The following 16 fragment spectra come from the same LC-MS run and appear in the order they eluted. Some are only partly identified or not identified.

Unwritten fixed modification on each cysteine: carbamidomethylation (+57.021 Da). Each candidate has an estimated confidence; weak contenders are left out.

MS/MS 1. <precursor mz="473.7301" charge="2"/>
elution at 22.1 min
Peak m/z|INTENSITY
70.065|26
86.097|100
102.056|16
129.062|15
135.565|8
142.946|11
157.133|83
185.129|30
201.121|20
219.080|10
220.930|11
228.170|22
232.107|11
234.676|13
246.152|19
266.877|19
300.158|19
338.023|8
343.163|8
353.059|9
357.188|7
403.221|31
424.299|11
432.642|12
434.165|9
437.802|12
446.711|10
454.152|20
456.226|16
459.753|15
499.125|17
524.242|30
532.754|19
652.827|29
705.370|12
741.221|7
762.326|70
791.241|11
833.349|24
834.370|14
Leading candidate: LADDEIDR, probability 0.85 or none of these, probability 0.15
Interpreted peaks: imm L/I 86.097 | imm E 102.056 | a2 157.133 | b2 185.129 | b3 300.158 | y6 762.326 | y7 833.349

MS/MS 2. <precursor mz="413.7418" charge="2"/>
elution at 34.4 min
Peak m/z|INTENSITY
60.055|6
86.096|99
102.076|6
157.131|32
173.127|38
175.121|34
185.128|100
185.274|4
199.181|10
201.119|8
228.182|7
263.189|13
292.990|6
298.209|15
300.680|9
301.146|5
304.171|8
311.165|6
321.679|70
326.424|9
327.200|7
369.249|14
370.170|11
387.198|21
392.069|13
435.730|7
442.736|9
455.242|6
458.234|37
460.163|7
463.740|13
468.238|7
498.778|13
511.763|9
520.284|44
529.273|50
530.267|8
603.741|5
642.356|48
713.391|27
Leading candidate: IAIAAPDR, probability 0.99
Interpreted peaks: imm L/I 86.096 | a2 157.131 | y1 175.121 | b2 185.128 | b3 298.209 | y6++ 321.679 | int(AIAA) 327.200 | b4 369.249 | y3-NH3 370.170 | y3 387.198 | y4 458.234 | y5 529.273 | y6 642.356 | y7 713.391

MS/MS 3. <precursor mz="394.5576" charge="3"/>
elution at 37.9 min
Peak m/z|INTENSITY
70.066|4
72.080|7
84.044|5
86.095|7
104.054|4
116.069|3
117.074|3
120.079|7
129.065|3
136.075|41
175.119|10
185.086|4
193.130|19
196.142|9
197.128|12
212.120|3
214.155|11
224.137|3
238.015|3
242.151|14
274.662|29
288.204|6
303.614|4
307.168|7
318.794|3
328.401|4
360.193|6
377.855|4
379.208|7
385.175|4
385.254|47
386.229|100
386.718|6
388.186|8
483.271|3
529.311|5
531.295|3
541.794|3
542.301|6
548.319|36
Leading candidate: VALREPHFGR, probability 0.90
Interpreted peaks: imm P 70.066 | imm V 72.080 | imm E-H2O 84.044 | imm L/I 86.095 | imm F 120.079 | y1 175.119 | y5++ 307.168 | y3 379.208 | y9++ 541.794

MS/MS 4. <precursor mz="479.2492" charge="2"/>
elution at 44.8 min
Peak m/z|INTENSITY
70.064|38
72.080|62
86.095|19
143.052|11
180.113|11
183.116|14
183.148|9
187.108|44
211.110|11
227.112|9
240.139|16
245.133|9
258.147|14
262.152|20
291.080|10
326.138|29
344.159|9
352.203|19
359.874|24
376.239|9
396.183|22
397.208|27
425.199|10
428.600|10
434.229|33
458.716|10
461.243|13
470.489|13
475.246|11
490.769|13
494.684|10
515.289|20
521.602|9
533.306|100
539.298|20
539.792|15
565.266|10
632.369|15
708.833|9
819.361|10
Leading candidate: (-17.03)-QVDVGTISR, probability 0.90
Interpreted peaks: imm V 72.080 | imm L/I 86.095 | a2 183.116 | b2 211.110 | y5-H2O++ 258.147 | y2 262.152 | b3 326.138 | a4 397.208 | b4 425.199 | y5-H2O 515.289 | y5 533.306 | b6-H2O 565.266 | y6 632.369

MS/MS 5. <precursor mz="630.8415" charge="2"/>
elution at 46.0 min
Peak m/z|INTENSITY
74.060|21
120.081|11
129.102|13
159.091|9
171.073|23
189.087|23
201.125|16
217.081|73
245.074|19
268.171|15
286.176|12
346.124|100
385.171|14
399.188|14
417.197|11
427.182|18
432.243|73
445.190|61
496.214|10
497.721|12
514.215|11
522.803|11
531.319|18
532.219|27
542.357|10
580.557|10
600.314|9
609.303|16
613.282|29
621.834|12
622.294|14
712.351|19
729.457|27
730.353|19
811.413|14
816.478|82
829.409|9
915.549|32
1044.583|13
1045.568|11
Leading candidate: TDEVSVVVPTSK, probability 0.99
Interpreted peaks: a1 74.060 | y1-H2O 129.102 | a2 189.087 | b2 217.081 | int(DE) 245.074 | int(VSV) 286.176 | b3 346.124 | a4 417.197 | b4-H2O 427.182 | y4 432.243 | b4 445.190 | b5-H2O 514.215 | y10++ 522.803 | y5 531.319 | b5 532.219 | b6-H2O 613.282 | p-H2O++ 621.834 | b7-H2O 712.351 | y7 729.457 | b7 730.353 | b8-H2O 811.413 | y8 816.478 | b8 829.409 | y9 915.549 | y10 1044.583

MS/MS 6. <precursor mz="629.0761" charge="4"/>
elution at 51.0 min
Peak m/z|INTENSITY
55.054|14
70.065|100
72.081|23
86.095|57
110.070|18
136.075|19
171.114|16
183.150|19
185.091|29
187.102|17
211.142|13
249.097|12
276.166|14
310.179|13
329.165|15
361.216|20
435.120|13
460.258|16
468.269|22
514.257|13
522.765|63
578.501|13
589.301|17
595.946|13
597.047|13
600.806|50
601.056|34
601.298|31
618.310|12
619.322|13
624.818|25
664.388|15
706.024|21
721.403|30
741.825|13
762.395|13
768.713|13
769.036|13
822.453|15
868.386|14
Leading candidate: LPSTGDSVVVEHTSANPTGPVHVGR, probability 0.90
Interpreted peaks: imm P 70.065 | imm V 72.081 | imm L/I 86.095 | imm H 110.070 | a2 183.150 | int(PS) 185.091 | b2 211.142 | y7++ 361.216 | y9++ 460.258 | y4 468.269 | y18+++ 619.322 | p-NH3++++ 624.818 | y6 664.388 | y7 721.403 | y8 822.453

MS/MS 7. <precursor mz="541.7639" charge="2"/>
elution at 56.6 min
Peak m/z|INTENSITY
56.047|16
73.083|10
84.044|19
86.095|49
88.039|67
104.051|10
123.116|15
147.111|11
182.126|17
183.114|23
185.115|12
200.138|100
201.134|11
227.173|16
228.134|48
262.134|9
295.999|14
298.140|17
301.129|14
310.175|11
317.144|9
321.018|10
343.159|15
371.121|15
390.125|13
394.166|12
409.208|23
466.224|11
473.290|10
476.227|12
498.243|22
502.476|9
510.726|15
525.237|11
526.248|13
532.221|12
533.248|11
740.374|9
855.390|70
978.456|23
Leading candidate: NLDTVMFDK, probability 0.98
Interpreted peaks: imm L/I 86.095 | imm D 88.039 | imm M 104.051 | y1 147.111 | a2 200.138 | b2 228.134 | b3 343.159 | y3 409.208 | y8-NH3++ 476.227 | b5-NH3 526.248 | p-NH3++ 533.248 | y6 740.374 | y7 855.390

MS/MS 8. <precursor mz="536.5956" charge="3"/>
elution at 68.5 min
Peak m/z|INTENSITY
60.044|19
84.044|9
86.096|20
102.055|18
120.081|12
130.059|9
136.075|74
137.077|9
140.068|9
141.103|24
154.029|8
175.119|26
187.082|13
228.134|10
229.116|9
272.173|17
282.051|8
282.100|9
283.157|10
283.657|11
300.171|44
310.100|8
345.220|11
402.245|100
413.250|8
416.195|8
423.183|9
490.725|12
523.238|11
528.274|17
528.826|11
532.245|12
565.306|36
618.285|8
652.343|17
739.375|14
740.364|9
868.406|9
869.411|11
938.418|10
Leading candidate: LWIDPDESSYGAVR, probability 0.99
Interpreted peaks: imm S 60.044 | imm E-H2O 84.044 | imm L/I 86.096 | imm E 102.055 | imm Y 136.075 | imm Y isotope 137.077 | y1 175.119 | int(GAV) 228.134 | int(ID) 229.116 | a2 272.173 | y5++ 283.157 | b2 300.171 | y3 345.220 | y4 402.245 | b3 413.250 | b4 528.274 | y10-NH3++ 532.245 | y5 565.306 | y6 652.343 | y7 739.375 | b6 740.364 | y8 868.406 | b7 869.411 | b8-H2O 938.418

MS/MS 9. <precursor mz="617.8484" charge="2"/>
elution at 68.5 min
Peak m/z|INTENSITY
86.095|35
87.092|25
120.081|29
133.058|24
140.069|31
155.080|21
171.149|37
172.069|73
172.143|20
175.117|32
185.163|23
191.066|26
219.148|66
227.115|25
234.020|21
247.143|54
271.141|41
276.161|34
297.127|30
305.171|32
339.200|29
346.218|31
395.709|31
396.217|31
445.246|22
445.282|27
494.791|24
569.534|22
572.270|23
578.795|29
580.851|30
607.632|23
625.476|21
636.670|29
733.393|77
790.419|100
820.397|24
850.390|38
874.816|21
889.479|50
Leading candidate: FVVVGPGIGAYR, probability 0.90
Interpreted peaks: imm L/I 86.095 | imm F 120.081 | int(GP) 155.080 | y1 175.117 | a2 219.148 | b2 247.143 | b3 346.218 | y8++ 395.709 | y9++ 445.246 | b4 445.282 | y10++ 494.791 | y7 733.393 | y8 790.419 | y9 889.479

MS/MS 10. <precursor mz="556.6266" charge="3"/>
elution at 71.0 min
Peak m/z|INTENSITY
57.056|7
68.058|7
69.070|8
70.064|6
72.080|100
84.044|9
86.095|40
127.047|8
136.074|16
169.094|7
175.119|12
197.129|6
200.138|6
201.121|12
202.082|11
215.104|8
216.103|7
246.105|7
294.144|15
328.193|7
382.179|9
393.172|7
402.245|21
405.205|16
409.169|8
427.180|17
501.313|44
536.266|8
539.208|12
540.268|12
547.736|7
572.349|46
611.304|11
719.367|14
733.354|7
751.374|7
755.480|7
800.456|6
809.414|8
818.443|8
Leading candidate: SGTLTYQVVSNLTER, probability 0.90
Interpreted peaks: imm V 72.080 | imm E-H2O 84.044 | imm L/I 86.095 | imm Y 136.074 | y1 175.119 | b3 246.105 | y3 405.205 | y6 719.367 | b7-H2O 733.354 | b7 751.374 | y7 818.443

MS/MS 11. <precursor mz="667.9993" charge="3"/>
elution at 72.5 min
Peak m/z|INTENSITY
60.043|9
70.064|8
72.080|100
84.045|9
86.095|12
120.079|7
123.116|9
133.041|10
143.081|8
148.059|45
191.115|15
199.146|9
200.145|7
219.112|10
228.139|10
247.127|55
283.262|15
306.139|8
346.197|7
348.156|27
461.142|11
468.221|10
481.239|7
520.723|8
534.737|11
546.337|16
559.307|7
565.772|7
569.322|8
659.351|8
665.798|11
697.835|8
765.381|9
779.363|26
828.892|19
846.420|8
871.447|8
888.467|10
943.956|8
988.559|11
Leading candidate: YVCVPHEQLGM(+15.99)VGAVVVE, probability 0.90
Interpreted peaks: imm P 70.064 | imm V 72.080 | imm E-H2O 84.045 | imm L/I 86.095 | y1 148.059 | y2 247.127 | y3 346.197 | b11++ 665.798 | b14++ 779.363 | b15++ 828.892

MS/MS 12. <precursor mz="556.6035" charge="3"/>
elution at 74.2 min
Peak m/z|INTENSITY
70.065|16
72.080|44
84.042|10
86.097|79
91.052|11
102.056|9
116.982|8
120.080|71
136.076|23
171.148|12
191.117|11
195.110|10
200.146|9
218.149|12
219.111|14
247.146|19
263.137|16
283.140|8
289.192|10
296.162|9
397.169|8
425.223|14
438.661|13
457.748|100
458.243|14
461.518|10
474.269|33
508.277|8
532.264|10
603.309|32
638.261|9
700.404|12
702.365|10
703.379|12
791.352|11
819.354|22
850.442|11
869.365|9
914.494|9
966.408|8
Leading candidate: AFGDDELAFVEGGAAAK, probability 0.90
Interpreted peaks: imm V 72.080 | imm L/I 86.097 | imm E 102.056 | imm F 120.080 | a2 191.117 | y2 218.149 | b2 219.111 | y3 289.192 | y9++ 425.223 | y6 474.269 | y11-H2O++ 508.277 | y7 603.309 | y8 702.365 | a8 791.352 | b8 819.354 | b9 966.408

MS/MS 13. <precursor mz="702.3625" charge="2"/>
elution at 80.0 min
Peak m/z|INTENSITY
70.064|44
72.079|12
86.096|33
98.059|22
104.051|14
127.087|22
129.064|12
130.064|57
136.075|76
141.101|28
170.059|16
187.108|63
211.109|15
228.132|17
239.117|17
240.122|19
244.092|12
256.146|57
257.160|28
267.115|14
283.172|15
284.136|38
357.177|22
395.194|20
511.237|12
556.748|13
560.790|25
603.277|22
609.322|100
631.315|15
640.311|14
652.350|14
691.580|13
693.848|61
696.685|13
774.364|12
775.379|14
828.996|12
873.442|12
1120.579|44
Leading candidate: WPPALFASQMQK, probability 0.60 or none of these, probability 0.40
Interpreted peaks: imm P 70.064 | imm L/I 86.096 | imm M 104.051 | a2 256.146 | y2-H2O 257.160 | b2 284.136 | y10++ 560.790 | y11++ 609.322 | p-NH3++ 693.848 | y10 1120.579

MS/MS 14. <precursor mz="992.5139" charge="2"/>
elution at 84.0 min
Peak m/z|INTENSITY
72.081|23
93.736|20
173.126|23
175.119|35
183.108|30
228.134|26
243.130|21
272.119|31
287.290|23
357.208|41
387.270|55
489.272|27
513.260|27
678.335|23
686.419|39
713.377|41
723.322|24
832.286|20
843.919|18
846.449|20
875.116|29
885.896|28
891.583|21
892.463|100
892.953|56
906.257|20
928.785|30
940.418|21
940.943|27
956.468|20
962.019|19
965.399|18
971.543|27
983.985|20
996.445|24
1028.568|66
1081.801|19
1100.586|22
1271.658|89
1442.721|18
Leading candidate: TVVGDQLGDAGGEVGELLVR, probability 0.90
Interpreted peaks: imm V 72.081 | a2 173.126 | y1 175.119 | b4 357.208 | y3 387.270 | y6 686.419 | b7 713.377 | y18++ 892.463 | b10 956.468 | y9 971.543 | b11-NH3 996.445 | y10 1028.568 | y13 1271.658

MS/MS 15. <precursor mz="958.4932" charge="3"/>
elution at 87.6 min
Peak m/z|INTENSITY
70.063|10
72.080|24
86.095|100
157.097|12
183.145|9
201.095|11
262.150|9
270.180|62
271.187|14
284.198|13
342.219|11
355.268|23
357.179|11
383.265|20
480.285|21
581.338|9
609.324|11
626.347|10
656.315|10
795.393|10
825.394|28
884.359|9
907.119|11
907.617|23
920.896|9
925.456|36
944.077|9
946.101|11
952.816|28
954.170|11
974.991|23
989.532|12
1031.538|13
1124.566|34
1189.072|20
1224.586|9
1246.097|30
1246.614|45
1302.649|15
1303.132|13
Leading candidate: VGLLNEGELVTVGRPDQLVSEYGGESR, probability 0.90
Interpreted peaks: imm P 70.063 | imm V 72.080 | imm L/I 86.095 | b2 157.097 | y2 262.150 | b3 270.180 | int(GLL) 284.198 | a4 355.268 | int(LNE) 357.179 | b4 383.265 | b5-NH3 480.285 | b6-NH3 609.324 | b6 626.347 | b8-NH3 795.393 | y15++ 825.394 | y8 884.359 | y17++ 925.456 | p-NH3+++ 952.816 | y18++ 974.991 | y19++ 1031.538 | y21++ 1124.566 | y22++ 1189.072 | y11 1224.586 | y23++ 1246.097 | y24++ 1302.649

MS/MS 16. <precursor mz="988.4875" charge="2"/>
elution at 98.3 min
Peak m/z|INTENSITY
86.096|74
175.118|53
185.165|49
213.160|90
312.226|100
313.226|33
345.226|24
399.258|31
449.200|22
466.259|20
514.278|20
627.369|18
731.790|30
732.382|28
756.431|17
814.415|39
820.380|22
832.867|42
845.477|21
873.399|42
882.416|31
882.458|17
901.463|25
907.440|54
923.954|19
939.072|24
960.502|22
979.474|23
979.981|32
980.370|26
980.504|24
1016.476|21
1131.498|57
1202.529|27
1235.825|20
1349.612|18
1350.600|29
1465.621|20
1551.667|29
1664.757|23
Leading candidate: IVVLSDFADDSPWADAVR, probability 0.99
Interpreted peaks: imm L/I 86.096 | y1 175.118 | a2 185.165 | b2 213.160 | b3 312.226 | y3 345.226 | int(VVLS) 399.258 | b6 627.369 | b7-H2O 756.431 | y7 814.415 | y15++ 832.867 | b8 845.477 | y16-H2O++ 873.399 | y16++ 882.416 | y8 901.463 | b9 960.502 | p-H2O++ 979.474 | p-NH3++ 979.981 | y9 1016.476 | y10 1131.498 | y11 1202.529 | y12 1349.612 | y14 1551.667 | y15 1664.757

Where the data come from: The sample under study is from Haloferax mediterranei ATCC 33500. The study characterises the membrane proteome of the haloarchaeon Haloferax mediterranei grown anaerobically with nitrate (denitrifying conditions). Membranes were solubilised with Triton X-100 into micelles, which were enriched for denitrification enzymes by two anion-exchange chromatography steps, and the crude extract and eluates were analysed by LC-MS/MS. Sample conditions: strain: R-4 (ATCC 33500); material: membrane fraction (detergent micelles); genotype: wild type; treatment: anaerobic with 50 mM nitrate (denitrifying); time: 6 days anaerobic incubation; medium: 20% salt water with 0.5% yeast extract; extract: Triton X-100 solubilised membrane proteins; method: reversed-phase peptide LC, positive ESI QTOF, Auto MS/MS. Protein cleavage by trypsin. The technique used to fragment the peptides was CID.